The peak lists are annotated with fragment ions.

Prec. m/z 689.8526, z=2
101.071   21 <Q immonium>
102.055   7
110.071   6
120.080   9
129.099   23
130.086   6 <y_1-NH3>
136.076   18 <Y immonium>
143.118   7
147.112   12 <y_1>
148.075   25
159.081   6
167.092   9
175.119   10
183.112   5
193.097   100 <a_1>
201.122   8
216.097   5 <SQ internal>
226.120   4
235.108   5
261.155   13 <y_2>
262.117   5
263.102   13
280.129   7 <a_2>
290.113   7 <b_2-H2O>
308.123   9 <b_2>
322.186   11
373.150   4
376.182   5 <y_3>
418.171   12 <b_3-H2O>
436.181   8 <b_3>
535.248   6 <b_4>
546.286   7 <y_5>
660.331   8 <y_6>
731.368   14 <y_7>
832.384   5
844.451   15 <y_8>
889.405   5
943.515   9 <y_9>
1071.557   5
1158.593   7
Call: [Carbamidomethyl]-YSQVLANGLDNK
Confidence: 70%
Not ruled out: something unlisted (confidence 30%)

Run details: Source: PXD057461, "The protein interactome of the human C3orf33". Sample source (organism): Homo sapiens. The sample: strain: U2OS; material: cells; genotype: stable expression of 3xFlag-tagged C3orf33; treatment: anti-Flag affinity purification; medium: DMEM high glucose with 10% FBS; extract: anti-Flag bead eluate (3xFlag peptide competition). Cleaved with trypsin. What were the spectra measured on? Q Exactive.